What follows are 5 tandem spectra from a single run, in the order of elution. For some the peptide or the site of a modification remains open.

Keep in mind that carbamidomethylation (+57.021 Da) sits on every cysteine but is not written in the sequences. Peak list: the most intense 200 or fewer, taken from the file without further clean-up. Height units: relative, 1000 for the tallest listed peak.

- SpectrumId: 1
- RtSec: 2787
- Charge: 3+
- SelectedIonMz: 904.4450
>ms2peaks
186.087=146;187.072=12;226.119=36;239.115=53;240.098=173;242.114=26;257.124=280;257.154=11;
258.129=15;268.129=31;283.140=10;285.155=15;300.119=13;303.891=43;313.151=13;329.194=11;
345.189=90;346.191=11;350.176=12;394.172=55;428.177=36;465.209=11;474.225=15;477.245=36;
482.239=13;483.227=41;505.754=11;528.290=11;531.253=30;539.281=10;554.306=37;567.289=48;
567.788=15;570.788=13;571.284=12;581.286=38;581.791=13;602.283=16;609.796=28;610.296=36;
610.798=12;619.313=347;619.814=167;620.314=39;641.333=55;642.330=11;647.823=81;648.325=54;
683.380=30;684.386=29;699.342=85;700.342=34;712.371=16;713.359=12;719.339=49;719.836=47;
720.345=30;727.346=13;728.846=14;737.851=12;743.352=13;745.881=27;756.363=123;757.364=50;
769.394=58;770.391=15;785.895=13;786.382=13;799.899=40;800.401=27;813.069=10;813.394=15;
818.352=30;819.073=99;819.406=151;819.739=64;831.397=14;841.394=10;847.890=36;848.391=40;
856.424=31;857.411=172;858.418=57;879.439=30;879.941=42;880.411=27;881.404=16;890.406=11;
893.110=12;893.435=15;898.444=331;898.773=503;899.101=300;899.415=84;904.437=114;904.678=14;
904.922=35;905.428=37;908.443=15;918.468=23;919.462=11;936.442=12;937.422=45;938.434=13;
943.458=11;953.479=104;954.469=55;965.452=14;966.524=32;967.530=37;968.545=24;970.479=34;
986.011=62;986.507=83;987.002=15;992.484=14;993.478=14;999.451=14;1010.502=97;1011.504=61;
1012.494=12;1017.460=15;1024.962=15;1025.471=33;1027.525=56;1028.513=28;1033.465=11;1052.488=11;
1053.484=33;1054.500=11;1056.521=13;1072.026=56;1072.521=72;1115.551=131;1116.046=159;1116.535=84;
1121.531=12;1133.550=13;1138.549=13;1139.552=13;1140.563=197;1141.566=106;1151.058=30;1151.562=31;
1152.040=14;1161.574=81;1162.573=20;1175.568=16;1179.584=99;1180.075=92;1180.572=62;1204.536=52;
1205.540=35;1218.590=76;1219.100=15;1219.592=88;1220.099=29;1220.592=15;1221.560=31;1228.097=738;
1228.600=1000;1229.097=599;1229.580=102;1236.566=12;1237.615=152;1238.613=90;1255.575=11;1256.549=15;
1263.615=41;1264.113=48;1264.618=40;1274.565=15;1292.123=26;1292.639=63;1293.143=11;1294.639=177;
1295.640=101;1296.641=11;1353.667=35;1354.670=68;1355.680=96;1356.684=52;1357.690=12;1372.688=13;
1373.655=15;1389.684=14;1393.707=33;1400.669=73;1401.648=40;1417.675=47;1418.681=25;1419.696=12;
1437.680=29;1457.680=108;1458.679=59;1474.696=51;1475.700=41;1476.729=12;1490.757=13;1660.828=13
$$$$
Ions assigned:
| m/z | ion |
|---|---|
| 186.087 | b2 |
| 187.072 | int GE |
| 226.119 | int GAP |
| 239.115 | b3-H2O |
| 240.098 | b3-NH3 |
| 257.124 | b3 |
| 258.129 | b3 isotope |
| 268.129 | int GPP[+15.9949] |
| 283.140 | int GAPG |
| 300.119 | int GEP[+15.9949] |
| 313.151 | int PGAS |
| 345.189 | y3 |
| 346.191 | y3 isotope |
| 350.176 | y7(2+) |
| 394.172 | b5-NH3 |
| 465.209 | b6-NH3 |
| 474.225 | y4 |
| 477.245 | y10-NH3(2+) |
| 482.239 | b6 |
| 505.754 | y11-NH3(2+) |
| 531.253 | y5 |
| 539.281 | int PP[+15.9949]GLTG |
| 570.788 | y12(2+) |
| 602.283 | y6 |
| 610.296 | y13-H2O(2+) |
| 610.798 | y13-H2O(2+) isotope |
| 619.313 | y13(2+) |
| 619.814 | y13(2+) isotope |
| 620.314 | y13(2+) 2nd isotope |
| 647.823 | y14(2+) |
| 648.325 | y14(2+) isotope |
| 699.342 | y7 |
| 700.342 | y7 isotope |
| 728.846 | b17-H2O(2+) |
| 737.851 | b17(2+) |
| 745.881 | y16(2+) |
| 756.363 | y8 |
| 757.364 | y8 isotope |
| 786.382 | b18(2+) |
| 819.073 | y27(3+) |
| 819.406 | y27(3+) isotope |
| 819.739 | y27(3+) 2nd isotope |
| 857.411 | y9 |
| 858.418 | y9 isotope |
| 879.439 | y19(2+) |
| 879.941 | y19(2+) isotope |
| 898.444 | p-H2O(3+) |
| 898.773 | p-H2O(3+) isotope |
| 899.101 | p-H2O(3+) 2nd isotope |
| 904.437 | p(3+) |
| 936.442 | b11-H2O |
| 937.422 | b11-NH3 |
| 953.479 | y10-NH3 |
| 970.479 | y10 |
| 986.011 | y21(2+) |
| 986.507 | y21(2+) isotope |
| 987.002 | y21(2+) 2nd isotope |
| 1010.502 | y11-NH3 |
| 1011.504 | y11-NH3 isotope |
| 1027.525 | y11 |
| 1033.465 | b12-H2O |
| 1072.026 | y23(2+) |
| 1072.521 | y23(2+) isotope |
| 1115.551 | y24(2+) |
| 1116.046 | y24(2+) isotope |
| 1140.563 | y12 |
| 1141.566 | y12 isotope |
| 1151.058 | y25(2+) |
| 1151.562 | y25(2+) isotope |
| 1175.568 | b27-NH3(2+) |
| 1179.584 | y26(2+) |
| 1204.536 | b14-NH3 |
| 1205.540 | b14-NH3 isotope |
| 1219.592 | y13-H2O |
| 1220.592 | y13-H2O isotope |
| 1221.560 | b14 |
| 1228.097 | y27(2+) |
| 1228.600 | y27(2+) isotope |
| 1229.097 | y27(2+) 2nd isotope |
| 1237.615 | y13 |
| 1238.613 | y13 isotope |
| 1263.615 | y28(2+) |
| 1264.113 | y28(2+) isotope |
| 1264.618 | y28(2+) 2nd isotope |
| 1292.123 | y29(2+) |
| 1294.639 | y14 |
| 1295.640 | y14 isotope |
| 1296.641 | y14 2nd isotope |
| 1389.684 | a16 |
| 1393.707 | y15 |
| 1400.669 | b16-NH3 |
| 1417.675 | b16 |
| 1418.681 | b16 isotope |
| 1419.696 | b16 2nd isotope |
| 1457.680 | b17-NH3 |
| 1458.679 | b17-NH3 isotope |
| 1474.696 | b17 |
| 1475.700 | b17 isotope |
| 1490.757 | y16 |
| 1660.828 | y18 |
Proposed sequence: QGAPGASGDRGPP[+15.9949]GPVGPP[+15.9949]GLTGPAGEP[+15.9949]GR
Estimated confidence: 0.70

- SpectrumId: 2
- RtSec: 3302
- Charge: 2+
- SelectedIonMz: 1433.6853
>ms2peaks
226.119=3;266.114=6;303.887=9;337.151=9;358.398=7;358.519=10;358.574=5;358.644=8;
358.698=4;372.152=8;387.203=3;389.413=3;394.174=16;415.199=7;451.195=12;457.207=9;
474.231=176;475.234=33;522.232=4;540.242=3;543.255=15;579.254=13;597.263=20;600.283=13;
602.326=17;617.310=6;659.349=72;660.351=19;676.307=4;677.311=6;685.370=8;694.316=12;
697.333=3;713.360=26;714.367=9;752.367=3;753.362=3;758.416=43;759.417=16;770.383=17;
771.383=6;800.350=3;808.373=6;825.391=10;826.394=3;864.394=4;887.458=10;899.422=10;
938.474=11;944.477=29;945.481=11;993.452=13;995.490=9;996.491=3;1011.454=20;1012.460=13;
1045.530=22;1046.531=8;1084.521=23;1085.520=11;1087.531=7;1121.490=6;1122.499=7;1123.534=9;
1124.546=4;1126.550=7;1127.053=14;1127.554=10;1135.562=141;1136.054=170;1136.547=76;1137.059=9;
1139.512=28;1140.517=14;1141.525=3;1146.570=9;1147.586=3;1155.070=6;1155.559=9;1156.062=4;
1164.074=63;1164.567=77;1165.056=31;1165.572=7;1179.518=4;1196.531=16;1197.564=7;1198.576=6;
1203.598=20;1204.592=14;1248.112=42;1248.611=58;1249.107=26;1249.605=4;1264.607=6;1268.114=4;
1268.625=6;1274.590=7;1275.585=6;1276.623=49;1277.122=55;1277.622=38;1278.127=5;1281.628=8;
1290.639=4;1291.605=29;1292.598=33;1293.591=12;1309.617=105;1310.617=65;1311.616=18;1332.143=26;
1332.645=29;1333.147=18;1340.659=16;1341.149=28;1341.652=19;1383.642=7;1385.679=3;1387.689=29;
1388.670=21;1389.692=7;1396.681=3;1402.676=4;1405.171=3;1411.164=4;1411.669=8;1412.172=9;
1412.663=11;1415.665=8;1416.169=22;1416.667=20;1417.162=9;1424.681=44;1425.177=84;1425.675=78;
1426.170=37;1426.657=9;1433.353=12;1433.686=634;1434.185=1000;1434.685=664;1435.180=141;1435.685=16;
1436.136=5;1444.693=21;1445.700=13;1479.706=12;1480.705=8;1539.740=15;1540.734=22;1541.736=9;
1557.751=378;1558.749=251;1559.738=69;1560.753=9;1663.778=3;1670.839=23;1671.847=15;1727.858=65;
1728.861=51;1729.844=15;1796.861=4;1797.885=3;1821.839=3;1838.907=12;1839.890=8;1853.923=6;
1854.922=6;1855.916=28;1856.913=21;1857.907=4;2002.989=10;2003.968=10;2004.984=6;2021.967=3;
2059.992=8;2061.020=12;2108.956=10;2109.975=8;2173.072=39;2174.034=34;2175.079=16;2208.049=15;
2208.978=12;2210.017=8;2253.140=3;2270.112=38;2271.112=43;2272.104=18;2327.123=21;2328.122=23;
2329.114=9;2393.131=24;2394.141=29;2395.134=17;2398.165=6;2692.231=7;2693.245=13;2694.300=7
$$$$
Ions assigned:
| m/z | ion |
|---|---|
| 226.119 | int GPA |
| 372.152 | b4 |
| 415.199 | int PP[+15.9949]GF |
| 451.195 | b5-H2O |
| 457.207 | y4-NH3 |
| 474.231 | y4 |
| 475.234 | y4 isotope |
| 522.232 | b6-H2O |
| 540.242 | b6 |
| 543.255 | int PP[+15.9949]GFQ |
| 579.254 | b7-H2O |
| 597.263 | b7 |
| 602.326 | y5 |
| 659.349 | y6 |
| 660.351 | y6 isotope |
| 676.307 | b8-H2O |
| 694.316 | b8 |
| 758.416 | y7 |
| 759.417 | y7 isotope |
| 770.383 | y16-H2O(2+) |
| 864.394 | b10 |
| 887.458 | y8 |
| 944.477 | y9 |
| 945.481 | y9 isotope |
| 993.452 | b11-H2O |
| 1011.454 | b11 |
| 1012.460 | b11 isotope |
| 1045.530 | y10 |
| 1046.531 | y10 isotope |
| 1121.490 | b12-H2O |
| 1122.499 | b12-NH3 |
| 1126.550 | y23-H2O(2+) |
| 1127.053 | y23-NH3(2+) |
| 1127.554 | y23-NH3(2+) isotope |
| 1135.562 | y23(2+) |
| 1136.054 | y23(2+) isotope |
| 1136.547 | y23(2+) 2nd isotope |
| 1139.512 | b12 |
| 1140.517 | b12 isotope |
| 1141.525 | b12 2nd isotope |
| 1146.570 | y11 |
| 1155.070 | y24-H2O(2+) |
| 1164.074 | y24(2+) |
| 1164.567 | y24(2+) isotope |
| 1179.518 | b13-NH3 |
| 1196.531 | b13 |
| 1203.598 | y12 |
| 1204.592 | y12 isotope |
| 1248.112 | y26(2+) |
| 1248.611 | y26(2+) isotope |
| 1249.107 | y26(2+) 2nd isotope |
| 1249.605 | y26(2+) 3rd isotope |
| 1268.114 | y27-NH3(2+) |
| 1268.625 | y27-NH3(2+) isotope |
| 1276.623 | y27(2+) |
| 1277.122 | y27(2+) isotope |
| 1277.622 | y27(2+) 2nd isotope |
| 1278.127 | y27(2+) 3rd isotope |
| 1281.628 | a14 |
| 1290.639 | y13 |
| 1291.605 | b14-H2O |
| 1292.598 | b14-NH3 |
| 1293.591 | b14-NH3 isotope |
| 1309.617 | b14 |
| 1310.617 | b14 isotope |
| 1311.616 | b14 2nd isotope |
| 1332.143 | y28-NH3(2+) |
| 1332.645 | y28-NH3(2+) isotope |
| 1333.147 | y28-NH3(2+) 2nd isotope |
| 1340.659 | y28(2+) |
| 1341.149 | y28(2+) isotope |
| 1341.652 | y28(2+) 2nd isotope |
| 1387.689 | y14 |
| 1405.171 | y29(2+) |
| 1424.681 | p-H2O(2+) |
| 1425.177 | p-NH3(2+) |
| 1425.675 | p-NH3(2+) isotope |
| 1426.170 | p-NH3(2+) 2nd isotope |
| 1433.686 | p(2+) |
| 1434.185 | p(2+) isotope |
| 1434.685 | p(2+) 2nd isotope |
| 1435.180 | p(2+) 3rd isotope |
| 1444.693 | y15 |
| 1445.700 | y15 isotope |
| 1539.740 | y16-H2O |
| 1540.734 | y16-NH3 |
| 1541.736 | y16-NH3 isotope |
| 1557.751 | y16 |
| 1558.749 | y16 isotope |
| 1663.778 | b18 |
| 1670.839 | y17 |
| 1671.847 | y17 isotope |
| 1727.858 | y18 |
| 1728.861 | y18 isotope |
| 1821.839 | b20 |
| 1838.907 | y19-NH3 |
| 1855.916 | y19 |
| 1856.913 | y19 isotope |
| 1857.907 | y19 2nd isotope |
| 2002.989 | y20 |
| 2059.992 | y21 |
| 2108.956 | b23 |
| 2109.975 | b23 isotope |
| 2173.072 | y22 |
| 2270.112 | y23 |
| 2271.112 | y23 isotope |
| 2272.104 | y23 2nd isotope |
| 2327.123 | y24 |
| 2328.122 | y24 isotope |
| 2329.114 | y24 2nd isotope |
| 2393.131 | b26 |
| 2394.141 | b26 isotope |
| 2395.134 | b26 2nd isotope |
| 2398.165 | y25 |
| 2692.231 | b29 |
| 2693.245 | b29 isotope |
Proposed sequence: GEQGPAGPP[+15.9949]GFQGLP[+15.9949]GPSGTTGEVGKP[+15.9949]GER
Estimated confidence: 0.75

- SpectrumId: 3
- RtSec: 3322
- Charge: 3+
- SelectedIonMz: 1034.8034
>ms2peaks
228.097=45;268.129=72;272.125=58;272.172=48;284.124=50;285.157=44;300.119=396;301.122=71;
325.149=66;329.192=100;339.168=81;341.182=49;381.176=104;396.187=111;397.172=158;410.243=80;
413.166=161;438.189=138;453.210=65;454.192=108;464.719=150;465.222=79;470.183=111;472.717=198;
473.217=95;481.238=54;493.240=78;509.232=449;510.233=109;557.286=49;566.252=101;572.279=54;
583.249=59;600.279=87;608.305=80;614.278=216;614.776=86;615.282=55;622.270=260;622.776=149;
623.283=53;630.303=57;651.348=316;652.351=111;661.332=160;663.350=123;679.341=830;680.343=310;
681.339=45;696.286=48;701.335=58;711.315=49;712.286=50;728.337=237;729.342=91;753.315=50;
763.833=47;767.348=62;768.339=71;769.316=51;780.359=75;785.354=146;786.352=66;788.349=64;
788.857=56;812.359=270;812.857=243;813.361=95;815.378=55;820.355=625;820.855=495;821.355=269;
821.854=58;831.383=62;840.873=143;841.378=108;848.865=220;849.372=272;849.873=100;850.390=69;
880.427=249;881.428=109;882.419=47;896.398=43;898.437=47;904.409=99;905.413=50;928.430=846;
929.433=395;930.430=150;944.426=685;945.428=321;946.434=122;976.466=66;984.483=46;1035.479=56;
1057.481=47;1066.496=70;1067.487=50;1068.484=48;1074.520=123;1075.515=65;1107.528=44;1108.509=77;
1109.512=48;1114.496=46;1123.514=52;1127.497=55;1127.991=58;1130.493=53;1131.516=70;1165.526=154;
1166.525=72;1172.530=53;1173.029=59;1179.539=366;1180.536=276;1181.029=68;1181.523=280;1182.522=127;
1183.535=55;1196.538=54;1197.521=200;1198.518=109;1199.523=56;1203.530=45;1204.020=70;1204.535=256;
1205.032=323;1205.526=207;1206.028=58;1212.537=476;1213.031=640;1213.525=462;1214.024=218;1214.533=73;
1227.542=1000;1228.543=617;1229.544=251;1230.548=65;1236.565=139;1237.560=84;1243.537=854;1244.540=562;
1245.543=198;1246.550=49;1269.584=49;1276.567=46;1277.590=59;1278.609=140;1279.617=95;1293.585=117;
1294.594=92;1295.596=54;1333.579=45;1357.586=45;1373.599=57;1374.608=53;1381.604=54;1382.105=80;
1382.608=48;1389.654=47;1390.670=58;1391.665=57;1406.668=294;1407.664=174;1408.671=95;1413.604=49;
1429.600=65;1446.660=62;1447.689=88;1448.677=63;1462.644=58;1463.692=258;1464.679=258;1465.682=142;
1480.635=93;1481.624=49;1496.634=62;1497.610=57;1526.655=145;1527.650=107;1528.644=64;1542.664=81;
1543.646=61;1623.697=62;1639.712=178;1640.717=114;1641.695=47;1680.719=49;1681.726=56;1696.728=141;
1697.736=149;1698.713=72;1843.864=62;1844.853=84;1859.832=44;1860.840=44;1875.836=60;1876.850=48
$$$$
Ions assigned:
| m/z | ion |
|---|---|
| 228.097 | int P[+15.9949]GG |
| 268.129 | int GP[+15.9949]P |
| 272.172 | y2 |
| 284.124 | int P[+15.9949]GP[+15.9949] |
| 300.119 | int P[+15.9949]GE |
| 301.122 | int P[+15.9949]GE isotope |
| 325.149 | int GP[+15.9949]PG |
| 329.192 | y3 |
| 339.168 | int P[+15.9949]PGA |
| 341.182 | b4 |
| 381.176 | int P[+15.9949]GP[+15.9949]P |
| 396.187 | int P[+15.9949]GPQ |
| 397.172 | int PP[+15.9949]GE |
| 413.166 | int P[+15.9949]GEP[+15.9949] |
| 453.210 | int P[+15.9949]GPQG |
| 472.717 | y10(2+) |
| 473.217 | y10(2+) isotope |
| 493.240 | int PGAP[+15.9949]GP |
| 509.232 | int P[+15.9949]GP[+15.9949]PGA |
| 510.233 | int P[+15.9949]GP[+15.9949]PGA isotope |
| 600.279 | int P[+15.9949]GPQGF |
| 608.305 | b7 |
| 622.270 | y13(2+) |
| 622.776 | y13(2+) isotope |
| 623.283 | y13(2+) 2nd isotope |
| 630.303 | y6 |
| 651.348 | a8 |
| 652.351 | a8 isotope |
| 661.332 | b8-H2O |
| 679.341 | b8 |
| 680.343 | b8 isotope |
| 820.355 | y17(2+) |
| 820.855 | y17(2+) isotope |
| 821.355 | y17(2+) 2nd isotope |
| 821.854 | y17(2+) 3rd isotope |
| 831.383 | y9 |
| 848.865 | y18(2+) |
| 849.372 | y18(2+) isotope |
| 849.873 | y18(2+) 2nd isotope |
| 880.427 | y10-CH4SO |
| 881.428 | y10-CH4SO isotope |
| 944.426 | y10 |
| 945.428 | y10 isotope |
| 946.434 | y10 2nd isotope |
| 1066.496 | y12-CH4SO |
| 1074.520 | b12 |
| 1075.515 | b12 isotope |
| 1127.497 | y23(2+) |
| 1127.991 | y23(2+) isotope |
| 1130.493 | y12 |
| 1179.539 | y13-CH4SO |
| 1180.536 | y25-CH4SO(2+) |
| 1181.029 | y25-CH4SO(2+) isotope |
| 1203.530 | y25-H2O(2+) |
| 1212.537 | y25(2+) |
| 1213.031 | y25(2+) isotope |
| 1213.525 | y25(2+) 2nd isotope |
| 1214.024 | y25(2+) 3rd isotope |
| 1243.537 | y13 |
| 1244.540 | y13 isotope |
| 1245.543 | y13 2nd isotope |
| 1246.550 | y13 3rd isotope |
| 1276.567 | y27(2+) |
| 1278.609 | b14 |
| 1279.617 | b14 isotope |
| 1381.604 | y29(2+) |
| 1382.105 | y29(2+) isotope |
| 1382.608 | y29(2+) 2nd isotope |
| 1389.654 | b15-NH3 |
| 1406.668 | b15 |
| 1407.664 | b15 isotope |
| 1408.671 | b15 2nd isotope |
| 1429.600 | y15 |
| 1446.660 | b16-NH3 |
| 1463.692 | b16 |
| 1542.664 | y16 |
| 1639.712 | y17 |
| 1640.717 | y17 isotope |
| 1696.728 | y18 |
| 1697.736 | y18 isotope |
Proposed sequence: GLP[+15.9949]GP[+15.9949]PGAP[+15.9949]GPQGFQGPP[+15.9949]GEP[+15.9949]GEP[+15.9949]GGSGPM[+15.9949]GPR
Estimated confidence: 0.25
Other contenders: GLP[+15.9949]GP[+15.9949]PGAP[+15.9949]GPQGFQGP[+15.9949]PGEP[+15.9949]GEP[+15.9949]GGSGPM[+15.9949]GPR (confidence 0.10)
Localization is not certain.

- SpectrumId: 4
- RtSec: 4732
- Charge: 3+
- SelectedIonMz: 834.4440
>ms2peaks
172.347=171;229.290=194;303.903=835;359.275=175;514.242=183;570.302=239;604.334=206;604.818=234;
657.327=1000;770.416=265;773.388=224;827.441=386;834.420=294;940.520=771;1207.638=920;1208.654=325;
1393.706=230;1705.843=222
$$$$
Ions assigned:
| m/z | ion |
|---|---|
| 570.302 | y6 |
| 604.334 | y13(2+) |
| 657.327 | y7 |
| 770.416 | y8 |
| 827.441 | y9 |
| 940.520 | y10 |
| 1207.638 | y13 |
| 1393.706 | y15 |
Proposed sequence: GERGLP[+15.9949]GIAGALGEP[+15.9949]GPLGISGPP[+15.9949]GAR
Estimated confidence: 0.35

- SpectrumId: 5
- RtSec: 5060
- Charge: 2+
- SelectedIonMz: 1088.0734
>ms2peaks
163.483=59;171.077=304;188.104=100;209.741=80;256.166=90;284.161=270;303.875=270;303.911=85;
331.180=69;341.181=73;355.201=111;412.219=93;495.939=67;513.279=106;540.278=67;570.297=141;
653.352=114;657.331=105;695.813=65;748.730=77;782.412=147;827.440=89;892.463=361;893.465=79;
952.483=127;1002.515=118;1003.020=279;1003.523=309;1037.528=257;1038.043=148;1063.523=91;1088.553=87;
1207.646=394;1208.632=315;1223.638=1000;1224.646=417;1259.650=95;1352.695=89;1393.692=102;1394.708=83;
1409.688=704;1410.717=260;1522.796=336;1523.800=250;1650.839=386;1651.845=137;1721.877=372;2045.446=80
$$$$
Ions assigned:
| m/z | ion |
|---|---|
| 171.077 | int P[+15.9949]G |
| 256.166 | a3 |
| 284.161 | b3 |
| 341.181 | b4 |
| 412.219 | int P[+15.9949]GIAG |
| 513.279 | y5 |
| 570.297 | y6 |
| 653.352 | b8 |
| 657.331 | y7 |
| 827.440 | y9 |
| 1003.020 | y22(2+) |
| 1003.523 | y22(2+) isotope |
| 1223.638 | y13 |
| 1224.646 | y13 isotope |
| 1352.695 | y14 |
| 1409.688 | y15 |
| 1522.796 | y16 |
| 1523.800 | y16 isotope |
| 1650.839 | y18 |
| 1651.845 | y18 isotope |
| 1721.877 | y19 |
Proposed sequence: GLP[+15.9949]GIAGALGEP[+15.9949]GP[+15.9949]LGISGPP[+15.9949]GAR
Estimated confidence: 0.70

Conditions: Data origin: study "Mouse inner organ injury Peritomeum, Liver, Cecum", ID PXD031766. Taxonomy: Mus musculus. NHS-EZ-LINK biotin-labeled matrix pulled down with streptavidin; FASP digestion with Lys-C and trypsin; nano-LC C18 (HSS T3, 105 min gradient) on Q Exactive HF, data-dependent top 10, label-free quantification. Experimental condition: strain: C57BL/6J; genotype: wild type; material: peritoneum; site: distant wound; treatment: surface matrix labeling with NHS-biotin and distant injury; time: 24 hours post injury; extract: streptavidin pulldown of biotin-labeled matrix. For digestion, trypsin was used. Data were collected with HCD fragmentation on Q Exactive HF.